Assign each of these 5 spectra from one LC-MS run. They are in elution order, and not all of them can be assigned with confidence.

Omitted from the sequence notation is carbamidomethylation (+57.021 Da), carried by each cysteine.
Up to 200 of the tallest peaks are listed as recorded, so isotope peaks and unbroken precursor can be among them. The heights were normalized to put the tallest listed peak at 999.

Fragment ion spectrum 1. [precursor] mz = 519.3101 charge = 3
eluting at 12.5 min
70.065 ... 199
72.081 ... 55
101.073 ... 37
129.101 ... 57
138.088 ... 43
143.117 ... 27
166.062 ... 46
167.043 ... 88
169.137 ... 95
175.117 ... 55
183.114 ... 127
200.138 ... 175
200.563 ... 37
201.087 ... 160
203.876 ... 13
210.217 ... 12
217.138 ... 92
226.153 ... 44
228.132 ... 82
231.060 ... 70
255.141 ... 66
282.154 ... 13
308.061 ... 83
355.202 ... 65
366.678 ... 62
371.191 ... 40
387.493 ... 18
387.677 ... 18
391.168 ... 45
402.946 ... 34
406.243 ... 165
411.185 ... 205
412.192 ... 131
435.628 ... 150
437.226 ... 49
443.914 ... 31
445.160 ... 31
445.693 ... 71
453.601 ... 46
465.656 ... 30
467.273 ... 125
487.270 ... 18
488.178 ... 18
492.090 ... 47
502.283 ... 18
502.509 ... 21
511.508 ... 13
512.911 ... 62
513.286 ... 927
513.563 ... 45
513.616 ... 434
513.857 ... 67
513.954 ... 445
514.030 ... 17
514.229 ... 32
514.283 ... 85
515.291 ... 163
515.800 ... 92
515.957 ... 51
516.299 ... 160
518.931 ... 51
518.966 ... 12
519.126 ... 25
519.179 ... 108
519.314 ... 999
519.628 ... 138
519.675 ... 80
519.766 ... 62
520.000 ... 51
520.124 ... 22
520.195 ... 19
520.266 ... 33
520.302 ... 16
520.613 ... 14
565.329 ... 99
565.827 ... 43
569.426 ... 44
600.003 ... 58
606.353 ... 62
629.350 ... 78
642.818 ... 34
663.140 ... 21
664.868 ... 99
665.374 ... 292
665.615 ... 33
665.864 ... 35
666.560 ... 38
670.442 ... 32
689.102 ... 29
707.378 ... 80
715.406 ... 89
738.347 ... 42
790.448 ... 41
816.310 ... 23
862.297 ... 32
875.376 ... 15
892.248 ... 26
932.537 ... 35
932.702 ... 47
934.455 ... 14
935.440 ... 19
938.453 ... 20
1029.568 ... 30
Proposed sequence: none found
Precursor neutral mass: 1554.908 Da

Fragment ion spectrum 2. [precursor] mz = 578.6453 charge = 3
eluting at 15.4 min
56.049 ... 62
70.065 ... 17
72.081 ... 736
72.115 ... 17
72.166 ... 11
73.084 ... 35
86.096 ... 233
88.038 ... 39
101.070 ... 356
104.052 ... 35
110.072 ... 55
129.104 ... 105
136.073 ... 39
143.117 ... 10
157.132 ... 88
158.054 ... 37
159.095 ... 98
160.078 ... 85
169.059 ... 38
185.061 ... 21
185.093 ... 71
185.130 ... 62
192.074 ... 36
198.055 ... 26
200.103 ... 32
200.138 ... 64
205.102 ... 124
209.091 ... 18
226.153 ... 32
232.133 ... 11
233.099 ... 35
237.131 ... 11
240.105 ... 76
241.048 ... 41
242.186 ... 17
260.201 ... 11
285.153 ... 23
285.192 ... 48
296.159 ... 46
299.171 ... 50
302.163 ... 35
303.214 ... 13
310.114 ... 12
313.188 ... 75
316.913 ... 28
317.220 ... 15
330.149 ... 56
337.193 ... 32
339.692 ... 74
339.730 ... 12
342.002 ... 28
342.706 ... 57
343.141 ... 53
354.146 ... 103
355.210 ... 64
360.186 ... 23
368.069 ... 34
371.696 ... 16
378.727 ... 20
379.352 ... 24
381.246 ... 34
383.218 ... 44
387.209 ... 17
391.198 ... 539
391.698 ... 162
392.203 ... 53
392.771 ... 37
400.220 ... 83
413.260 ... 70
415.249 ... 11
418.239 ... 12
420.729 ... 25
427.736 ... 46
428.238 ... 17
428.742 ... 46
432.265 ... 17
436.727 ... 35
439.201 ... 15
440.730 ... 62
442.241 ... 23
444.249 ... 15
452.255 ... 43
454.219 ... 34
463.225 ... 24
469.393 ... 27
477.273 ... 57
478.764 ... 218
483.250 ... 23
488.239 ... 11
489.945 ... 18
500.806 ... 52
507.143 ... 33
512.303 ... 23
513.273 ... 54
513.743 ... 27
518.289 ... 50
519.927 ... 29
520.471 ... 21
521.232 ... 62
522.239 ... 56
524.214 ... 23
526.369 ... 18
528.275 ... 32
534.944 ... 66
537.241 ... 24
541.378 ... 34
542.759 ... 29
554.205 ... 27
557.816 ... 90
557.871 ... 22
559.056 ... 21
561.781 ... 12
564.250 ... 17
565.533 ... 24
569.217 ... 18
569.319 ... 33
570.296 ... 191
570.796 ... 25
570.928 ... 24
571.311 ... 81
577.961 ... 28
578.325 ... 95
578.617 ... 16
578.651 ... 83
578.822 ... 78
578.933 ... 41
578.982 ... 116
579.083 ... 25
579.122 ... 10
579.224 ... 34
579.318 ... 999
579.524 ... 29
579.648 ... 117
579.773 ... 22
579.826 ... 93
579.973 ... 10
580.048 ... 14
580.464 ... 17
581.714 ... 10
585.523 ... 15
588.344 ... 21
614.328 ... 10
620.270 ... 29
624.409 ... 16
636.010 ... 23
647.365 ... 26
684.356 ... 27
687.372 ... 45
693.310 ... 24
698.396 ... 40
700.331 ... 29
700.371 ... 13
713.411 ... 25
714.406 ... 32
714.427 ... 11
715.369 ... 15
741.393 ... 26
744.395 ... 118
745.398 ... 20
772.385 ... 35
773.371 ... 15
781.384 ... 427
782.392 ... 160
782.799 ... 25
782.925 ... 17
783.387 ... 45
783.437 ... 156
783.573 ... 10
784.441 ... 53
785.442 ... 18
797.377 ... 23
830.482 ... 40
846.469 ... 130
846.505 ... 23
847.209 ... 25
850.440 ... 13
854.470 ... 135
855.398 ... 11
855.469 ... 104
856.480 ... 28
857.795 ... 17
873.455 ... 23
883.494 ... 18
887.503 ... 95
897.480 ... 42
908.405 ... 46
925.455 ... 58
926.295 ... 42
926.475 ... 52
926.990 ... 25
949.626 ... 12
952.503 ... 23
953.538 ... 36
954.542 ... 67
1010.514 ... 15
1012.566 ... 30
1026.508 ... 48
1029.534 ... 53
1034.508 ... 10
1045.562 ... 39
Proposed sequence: LLRDDVAAVPDDVHAK
P(correct): 90%
Mods: none
Matched intensity: 29%
Source protein: Heat shock protein beta-9 (HSPB9, A0A9L0TKD9)
Protein's organism: Equus caballus
Precursor neutral mass: 1732.914 Da
Order not fixed by the main ion series: L1-A7, P10-D11, D12-V13, H14-K16
Marked peaks: 70.065 immonium P | 72.081 immonium V | 73.084 immonium V 13C | 86.096 immonium L/I | 110.072 immonium H | 200.138 y2-H2O | 285.153 y5²⁺ | 355.210 y3 | 383.218 b7-H2O²⁺ | 391.198 y7²⁺ | 391.698 y7²⁺ 13C | 392.203 y7²⁺ 13C2 | 427.736 b8²⁺ | 428.238 b8²⁺ 13C | 440.730 y8²⁺ | 477.273 b9²⁺ | 781.384 y7 | 782.392 y7 13C | 783.437 b7 | 784.441 b7 13C | 785.442 b7 13C2 | 854.470 b8 | 855.469 b8 13C | 856.480 b8 13C2 | 953.538 b9

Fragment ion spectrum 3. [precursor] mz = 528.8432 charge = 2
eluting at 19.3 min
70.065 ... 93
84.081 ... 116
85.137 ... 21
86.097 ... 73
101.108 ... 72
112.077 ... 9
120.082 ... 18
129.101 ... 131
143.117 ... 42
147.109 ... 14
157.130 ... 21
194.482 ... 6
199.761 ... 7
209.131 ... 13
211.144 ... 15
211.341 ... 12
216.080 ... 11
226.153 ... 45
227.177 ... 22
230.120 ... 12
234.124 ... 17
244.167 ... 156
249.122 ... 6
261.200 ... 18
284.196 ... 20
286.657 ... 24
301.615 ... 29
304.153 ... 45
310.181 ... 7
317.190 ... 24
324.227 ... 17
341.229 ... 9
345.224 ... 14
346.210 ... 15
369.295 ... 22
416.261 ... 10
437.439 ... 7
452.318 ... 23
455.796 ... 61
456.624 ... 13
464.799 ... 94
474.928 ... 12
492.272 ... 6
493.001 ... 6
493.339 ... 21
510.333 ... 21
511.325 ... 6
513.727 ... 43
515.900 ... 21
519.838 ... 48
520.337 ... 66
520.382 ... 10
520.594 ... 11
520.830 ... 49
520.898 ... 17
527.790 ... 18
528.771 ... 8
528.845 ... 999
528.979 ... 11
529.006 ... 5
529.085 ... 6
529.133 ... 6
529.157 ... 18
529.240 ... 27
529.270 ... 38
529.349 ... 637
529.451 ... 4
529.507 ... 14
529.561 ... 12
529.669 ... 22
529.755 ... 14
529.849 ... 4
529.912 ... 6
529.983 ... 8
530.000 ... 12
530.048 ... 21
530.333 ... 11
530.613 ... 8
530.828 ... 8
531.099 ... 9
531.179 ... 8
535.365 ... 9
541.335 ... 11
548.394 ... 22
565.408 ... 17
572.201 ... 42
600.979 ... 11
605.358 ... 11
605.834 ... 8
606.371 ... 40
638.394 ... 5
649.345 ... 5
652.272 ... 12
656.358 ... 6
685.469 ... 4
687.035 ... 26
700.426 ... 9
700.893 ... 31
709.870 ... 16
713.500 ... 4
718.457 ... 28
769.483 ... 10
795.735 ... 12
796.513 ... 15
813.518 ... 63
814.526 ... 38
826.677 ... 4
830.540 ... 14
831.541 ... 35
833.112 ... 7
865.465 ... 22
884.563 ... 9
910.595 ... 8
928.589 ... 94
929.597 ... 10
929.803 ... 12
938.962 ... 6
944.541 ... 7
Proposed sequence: KPLIIFTPK
P(correct): 99%
Mods: none
Matched intensity: 55%
Precursor neutral mass: 1055.672 Da
Order not fixed by the main ion series: F6-T7
Marked peaks: 70.065 immonium P | 84.081 immonium K-NH3 | 86.097 immonium L/I | 101.108 a1 | 120.082 immonium F | 129.101 y1-H2O | 209.131 b2-NH3 | 211.144 internal-PL | 226.153 b2 | 227.177 internal-LI | 244.167 y2 | 249.122 internal-FT | 324.227 internal-PLI | 452.318 b4 | 455.796 b8²⁺ | 464.799 y8²⁺ | 492.272 y4 | 519.838 precursor-H2O²⁺ | 520.337 precursor-NH3²⁺ | 528.845 precursor²⁺ | 565.408 b5 | 605.358 y5 | 700.426 y6-H2O | 718.457 y6 | 796.513 b7-NH3 | 813.518 b7 | 814.526 b7 13C | 831.541 y7 | 910.595 b8 | 928.589 y8 | 929.597 y8 13C

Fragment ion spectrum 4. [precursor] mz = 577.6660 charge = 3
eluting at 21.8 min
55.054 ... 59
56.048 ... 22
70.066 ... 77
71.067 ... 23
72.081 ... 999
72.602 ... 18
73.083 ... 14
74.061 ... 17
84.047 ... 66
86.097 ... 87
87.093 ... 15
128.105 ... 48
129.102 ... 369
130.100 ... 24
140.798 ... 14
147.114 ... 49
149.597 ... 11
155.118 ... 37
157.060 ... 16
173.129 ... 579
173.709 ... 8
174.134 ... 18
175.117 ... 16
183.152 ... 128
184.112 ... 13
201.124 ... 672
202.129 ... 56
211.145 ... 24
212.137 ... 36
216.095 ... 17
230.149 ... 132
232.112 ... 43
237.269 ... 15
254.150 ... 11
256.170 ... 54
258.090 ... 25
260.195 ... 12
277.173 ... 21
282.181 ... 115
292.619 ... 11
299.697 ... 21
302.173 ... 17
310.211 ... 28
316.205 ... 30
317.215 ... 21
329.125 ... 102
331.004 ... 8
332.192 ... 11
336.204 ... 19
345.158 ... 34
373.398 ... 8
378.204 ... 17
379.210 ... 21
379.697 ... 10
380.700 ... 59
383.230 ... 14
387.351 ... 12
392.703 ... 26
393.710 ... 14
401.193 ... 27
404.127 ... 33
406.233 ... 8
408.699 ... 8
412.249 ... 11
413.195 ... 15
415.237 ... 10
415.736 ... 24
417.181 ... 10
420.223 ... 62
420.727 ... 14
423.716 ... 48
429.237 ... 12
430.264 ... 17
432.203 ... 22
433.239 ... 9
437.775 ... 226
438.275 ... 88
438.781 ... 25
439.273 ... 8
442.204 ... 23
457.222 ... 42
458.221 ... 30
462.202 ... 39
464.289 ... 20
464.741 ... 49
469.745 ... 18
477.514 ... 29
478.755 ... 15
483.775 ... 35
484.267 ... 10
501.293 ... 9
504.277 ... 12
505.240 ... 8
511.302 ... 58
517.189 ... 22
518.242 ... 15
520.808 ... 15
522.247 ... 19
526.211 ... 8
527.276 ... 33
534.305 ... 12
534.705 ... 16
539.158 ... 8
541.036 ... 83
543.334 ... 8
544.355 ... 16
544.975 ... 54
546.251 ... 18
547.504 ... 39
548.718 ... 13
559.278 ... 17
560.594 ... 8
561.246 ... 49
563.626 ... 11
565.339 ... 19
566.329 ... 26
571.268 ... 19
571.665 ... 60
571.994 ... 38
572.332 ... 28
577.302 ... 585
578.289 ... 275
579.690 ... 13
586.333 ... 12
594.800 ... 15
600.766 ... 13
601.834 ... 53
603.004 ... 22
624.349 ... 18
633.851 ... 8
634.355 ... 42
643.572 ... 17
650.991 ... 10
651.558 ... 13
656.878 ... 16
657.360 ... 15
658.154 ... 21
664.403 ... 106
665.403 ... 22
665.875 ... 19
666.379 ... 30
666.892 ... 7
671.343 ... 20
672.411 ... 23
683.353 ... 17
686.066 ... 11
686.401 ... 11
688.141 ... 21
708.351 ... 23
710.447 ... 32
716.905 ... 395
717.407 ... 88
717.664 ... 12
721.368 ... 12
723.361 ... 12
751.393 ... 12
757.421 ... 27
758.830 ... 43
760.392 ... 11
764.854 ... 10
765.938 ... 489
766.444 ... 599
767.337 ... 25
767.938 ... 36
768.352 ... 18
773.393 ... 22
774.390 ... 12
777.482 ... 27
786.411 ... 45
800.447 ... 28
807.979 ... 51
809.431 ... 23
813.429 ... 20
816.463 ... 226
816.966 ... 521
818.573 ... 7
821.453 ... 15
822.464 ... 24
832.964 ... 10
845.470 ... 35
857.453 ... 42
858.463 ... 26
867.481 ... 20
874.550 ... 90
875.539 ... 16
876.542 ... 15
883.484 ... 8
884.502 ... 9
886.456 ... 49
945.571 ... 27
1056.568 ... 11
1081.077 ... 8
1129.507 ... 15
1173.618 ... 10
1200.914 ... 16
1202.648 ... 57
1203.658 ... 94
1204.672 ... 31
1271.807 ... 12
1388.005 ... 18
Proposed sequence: VTVTKPCAPIVTFGIK
P(correct): 99%
Mods: only the fixed ones
Matched intensity: 55%
Source protein: Ciliary microtubule associated protein 1A (CIMAP1A, F7E390)
Protein's organism: Equus caballus
Precursor neutral mass: 1729.976 Da
Order not fixed by the main ion series: V3-T4, P6-C7
Marked peaks: 70.066 immonium P | 72.081 immonium V | 73.083 immonium V 13C | 74.061 y1²⁺ | 86.097 immonium L/I | 129.102 y1-H2O | 147.114 y1 | 173.129 a2 | 174.134 a2 13C | 201.124 b2 | 202.129 b2 13C | 211.145 internal-PI | 212.137 internal-TK-H2O | 230.149 internal-TK | 256.170 b5-H2O²⁺ | 258.090 internal-PC | 260.195 y2 | 282.181 b3-H2O | 302.173 internal-TVT | 310.211 internal-PIV | 317.215 y3 | 329.125 internal-PCA | 383.230 b4-H2O | 420.223 b8-H2O²⁺ | 420.727 b8-H2O²⁺ 13C | 429.237 b8²⁺ | 430.264 internal-TVTK | 437.775 y8²⁺ | 438.275 y8²⁺ 13C | 438.781 y8²⁺ 13C2 | 457.222 internal-KPCA | 464.289 y4 | 534.305 b10²⁺ | 565.339 y5 | 571.665 precursor-H2O³⁺ | 601.834 y11²⁺ | 634.355 b12²⁺ | 656.878 y12-H2O²⁺ | 657.360 y12-NH3²⁺ | 664.403 y6 | 665.403 y6 13C | 665.875 y12²⁺ | 666.379 y12²⁺ 13C | 757.421 y14-NH3²⁺ | 765.938 y14²⁺ | 766.444 y14²⁺ 13C | 777.482 y7 | 786.411 b7 | 816.463 y15²⁺ | 857.453 b8 | 858.463 b8 13C | 874.550 y8 | 945.571 y9 | 1202.648 y11

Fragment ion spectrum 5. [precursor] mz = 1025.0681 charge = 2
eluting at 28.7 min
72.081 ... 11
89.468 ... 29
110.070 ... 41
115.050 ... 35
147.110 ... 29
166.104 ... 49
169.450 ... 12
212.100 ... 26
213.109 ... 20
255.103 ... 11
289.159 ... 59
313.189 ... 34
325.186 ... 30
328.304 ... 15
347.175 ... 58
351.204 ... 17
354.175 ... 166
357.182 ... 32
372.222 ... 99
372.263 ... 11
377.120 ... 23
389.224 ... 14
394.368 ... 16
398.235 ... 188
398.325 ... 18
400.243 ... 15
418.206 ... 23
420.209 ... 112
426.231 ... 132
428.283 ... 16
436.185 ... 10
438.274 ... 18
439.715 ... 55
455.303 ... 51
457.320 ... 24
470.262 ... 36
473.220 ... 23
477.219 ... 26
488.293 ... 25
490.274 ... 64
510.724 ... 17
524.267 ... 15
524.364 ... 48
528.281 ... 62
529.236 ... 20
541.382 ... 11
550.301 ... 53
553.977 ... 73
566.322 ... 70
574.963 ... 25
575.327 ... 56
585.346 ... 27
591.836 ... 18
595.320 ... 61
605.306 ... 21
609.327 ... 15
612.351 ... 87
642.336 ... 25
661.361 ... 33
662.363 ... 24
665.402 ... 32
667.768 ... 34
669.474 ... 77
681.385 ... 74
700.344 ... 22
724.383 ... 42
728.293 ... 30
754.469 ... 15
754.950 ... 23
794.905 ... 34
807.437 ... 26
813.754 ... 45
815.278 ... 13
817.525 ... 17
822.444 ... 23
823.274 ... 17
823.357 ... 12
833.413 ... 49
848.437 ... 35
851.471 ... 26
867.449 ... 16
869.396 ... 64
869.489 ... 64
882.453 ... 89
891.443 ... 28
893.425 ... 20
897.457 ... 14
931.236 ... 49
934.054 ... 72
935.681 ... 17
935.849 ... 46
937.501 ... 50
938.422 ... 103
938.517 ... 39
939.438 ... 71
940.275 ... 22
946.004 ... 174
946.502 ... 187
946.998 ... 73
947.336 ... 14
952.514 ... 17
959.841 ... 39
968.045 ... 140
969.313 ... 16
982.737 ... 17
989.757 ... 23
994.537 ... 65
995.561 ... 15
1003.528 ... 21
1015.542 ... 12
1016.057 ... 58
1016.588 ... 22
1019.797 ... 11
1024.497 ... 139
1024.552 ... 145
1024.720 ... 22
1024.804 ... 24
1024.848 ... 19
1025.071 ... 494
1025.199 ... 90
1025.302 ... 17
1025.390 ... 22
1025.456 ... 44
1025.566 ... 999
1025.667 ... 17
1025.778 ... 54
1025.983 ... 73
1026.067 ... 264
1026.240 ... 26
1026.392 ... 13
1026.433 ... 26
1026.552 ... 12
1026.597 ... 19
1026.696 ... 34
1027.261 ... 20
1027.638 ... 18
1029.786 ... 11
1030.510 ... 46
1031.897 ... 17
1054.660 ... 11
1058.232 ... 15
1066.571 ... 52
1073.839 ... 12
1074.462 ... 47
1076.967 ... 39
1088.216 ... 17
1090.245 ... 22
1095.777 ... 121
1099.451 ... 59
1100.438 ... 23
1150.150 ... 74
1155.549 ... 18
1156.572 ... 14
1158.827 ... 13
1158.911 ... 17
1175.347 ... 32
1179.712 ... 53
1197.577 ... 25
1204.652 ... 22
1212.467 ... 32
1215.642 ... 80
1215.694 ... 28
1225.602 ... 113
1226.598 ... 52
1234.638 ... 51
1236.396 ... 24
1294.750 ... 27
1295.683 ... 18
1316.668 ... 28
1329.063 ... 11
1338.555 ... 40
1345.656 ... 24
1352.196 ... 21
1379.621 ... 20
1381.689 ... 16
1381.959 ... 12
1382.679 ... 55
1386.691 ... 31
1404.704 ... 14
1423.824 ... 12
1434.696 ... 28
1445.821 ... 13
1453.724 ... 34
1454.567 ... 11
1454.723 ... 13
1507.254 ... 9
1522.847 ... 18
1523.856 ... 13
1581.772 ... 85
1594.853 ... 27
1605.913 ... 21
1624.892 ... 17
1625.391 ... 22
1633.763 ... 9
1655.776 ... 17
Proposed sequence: NPLTTVEDSYLFKLPALK
P(correct): 90%
Mods: none
Matched intensity: 13%
Source protein: LRRC37A/B like protein 1 C-terminal domain-containing protein (LOC100063851, A0A9L0T5T2)
Protein's organism: Equus caballus
Precursor neutral mass: 2048.122 Da
Order not fixed by the main ion series: V6-E7, S9-F12, K13-L14, P15-L17
Marked peaks: 72.081 immonium V | 147.110 y1 | 212.100 b2 | 325.186 b3 | 426.231 b4 | 428.283 y4 | 609.327 b6-NH3 | 669.474 y6 | 939.438 b9-H2O | 968.045 y17²⁺ | 1016.057 precursor-H2O²⁺ | 1025.071 precursor²⁺ | 1179.712 y10 | 1294.750 y11 | 1522.847 y13 | 1523.856 y13 13C | 1605.913 y14-H2O

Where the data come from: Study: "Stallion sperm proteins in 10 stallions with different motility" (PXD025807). The sample was prepared from Equus caballus. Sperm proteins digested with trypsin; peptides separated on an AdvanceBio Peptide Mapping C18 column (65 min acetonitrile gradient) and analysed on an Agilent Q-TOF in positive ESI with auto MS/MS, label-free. The sample: material: spermatozoa; method: reversed-phase UHPLC, positive ESI, Q-TOF, auto MS/MS, label-free. Protein digestion was performed with trypsin. Tandem mass spectra were obtained by CID.